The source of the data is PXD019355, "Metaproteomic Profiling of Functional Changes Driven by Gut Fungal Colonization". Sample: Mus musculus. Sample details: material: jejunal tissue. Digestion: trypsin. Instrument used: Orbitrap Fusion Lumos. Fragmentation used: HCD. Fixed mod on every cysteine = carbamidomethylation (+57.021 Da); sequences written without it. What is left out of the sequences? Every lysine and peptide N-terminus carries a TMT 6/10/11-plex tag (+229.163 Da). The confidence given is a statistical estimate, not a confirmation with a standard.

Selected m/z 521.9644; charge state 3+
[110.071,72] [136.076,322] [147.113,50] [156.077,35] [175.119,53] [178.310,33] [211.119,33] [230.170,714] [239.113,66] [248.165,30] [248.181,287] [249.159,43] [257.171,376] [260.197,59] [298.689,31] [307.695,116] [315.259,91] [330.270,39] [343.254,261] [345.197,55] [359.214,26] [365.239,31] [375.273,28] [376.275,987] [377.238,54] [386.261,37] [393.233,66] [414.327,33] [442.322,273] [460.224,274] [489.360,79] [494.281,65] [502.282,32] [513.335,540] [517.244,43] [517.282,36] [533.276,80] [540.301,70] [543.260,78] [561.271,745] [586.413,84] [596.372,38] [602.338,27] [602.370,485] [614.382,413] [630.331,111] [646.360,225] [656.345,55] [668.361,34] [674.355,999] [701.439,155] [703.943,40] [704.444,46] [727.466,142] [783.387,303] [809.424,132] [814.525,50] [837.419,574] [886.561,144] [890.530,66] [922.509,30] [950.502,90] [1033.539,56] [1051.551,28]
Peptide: DDTIYLTHK - confident
Modified residues: only the fixed ones
Chemical formula: C65[13C]8H116N14[15N]2O21
Calculated mass: 1562.8710 Da
Matched intensity: 69%
Bonds covered: 8 of 8
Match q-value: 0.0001
Species: Mus musculus
Residues whose order the peaks leave open: none
Fragment assignments: [(376.275, "y1"), (513.335, "y2"), (257.171, "y2++"), (614.382, "y3"), (307.695, "y3++"), (727.466, "y4"), (890.530, "y5"), (345.197, "b1"), (460.224, "b2"), (561.271, "b3"), (674.355, "b4"), (837.419, "b5"), (950.502, "b6"), (1051.551, "b7"), (596.372, "y3-H2O"), (298.689, "y3-H2O++"), (543.260, "b3-H2O"), (656.345, "b4-H2O"), (1033.539, "b7-H2O"), (533.276, "a3"), (646.360, "a4"), (809.424, "a5"), (922.509, "a6"), (211.119, "int. TH-CO"), (239.113, "int. TH"), (110.071, "imm H"), (136.076, "imm Y"), (230.170, "tag ion")]